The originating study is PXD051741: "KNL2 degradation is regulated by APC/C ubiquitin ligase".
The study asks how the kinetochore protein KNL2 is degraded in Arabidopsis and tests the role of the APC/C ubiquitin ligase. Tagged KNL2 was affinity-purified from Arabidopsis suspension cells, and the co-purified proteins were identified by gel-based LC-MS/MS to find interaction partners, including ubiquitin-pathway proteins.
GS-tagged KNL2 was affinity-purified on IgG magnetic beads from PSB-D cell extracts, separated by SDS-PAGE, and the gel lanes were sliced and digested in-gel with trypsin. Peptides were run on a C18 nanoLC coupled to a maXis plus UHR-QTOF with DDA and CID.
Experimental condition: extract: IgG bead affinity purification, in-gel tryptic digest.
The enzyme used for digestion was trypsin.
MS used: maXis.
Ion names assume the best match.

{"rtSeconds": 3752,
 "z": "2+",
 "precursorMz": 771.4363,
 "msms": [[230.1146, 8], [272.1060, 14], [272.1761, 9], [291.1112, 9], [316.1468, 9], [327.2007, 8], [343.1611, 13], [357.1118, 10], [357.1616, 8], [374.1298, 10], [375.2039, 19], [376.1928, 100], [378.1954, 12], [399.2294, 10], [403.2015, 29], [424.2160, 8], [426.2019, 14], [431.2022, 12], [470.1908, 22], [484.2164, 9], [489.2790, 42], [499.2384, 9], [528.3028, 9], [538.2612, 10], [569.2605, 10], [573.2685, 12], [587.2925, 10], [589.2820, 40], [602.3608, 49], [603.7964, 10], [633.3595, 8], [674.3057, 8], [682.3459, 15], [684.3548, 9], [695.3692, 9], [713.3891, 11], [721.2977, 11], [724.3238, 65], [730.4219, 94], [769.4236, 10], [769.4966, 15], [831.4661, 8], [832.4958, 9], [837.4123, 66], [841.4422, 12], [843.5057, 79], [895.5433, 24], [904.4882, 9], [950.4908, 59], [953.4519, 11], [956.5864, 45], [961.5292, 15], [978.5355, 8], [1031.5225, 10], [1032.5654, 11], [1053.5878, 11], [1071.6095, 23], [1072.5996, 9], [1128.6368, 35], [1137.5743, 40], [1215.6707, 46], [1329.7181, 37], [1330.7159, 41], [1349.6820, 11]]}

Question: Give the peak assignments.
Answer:
376.19,y(3)+ +SNR
489.28,y(4)+ +I
602.36,y(5)+ +L
730.42,y(6)+ +Q
843.51,y(7)+ +L
956.59,y(8)+ +L
1071.61,y(9)+ +D
1128.64,y(10)+ +G
1215.67,y(11)+ +S
1329.72,y(12)+ +N
327.20,b(3)+ +VLN
1053.59,b(10)+
713.39,y(6)-NH3+
569.26,b(6)-NH3+
682.35,b(7)-NH3+
374.13,NSGD internal
1330.72,y(12)+ iso1

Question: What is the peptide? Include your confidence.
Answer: VLNSGDLLQLISNR
Est. probability: 0.99
Looks chimeric with: ASMIWIIGEYAER (2+), giving b(4)+ 403.20, y(4)+ 538.26, b(5)+ 589.28, y(6)+ 724.32, y(7)+ 837.41, y(8)+ 950.49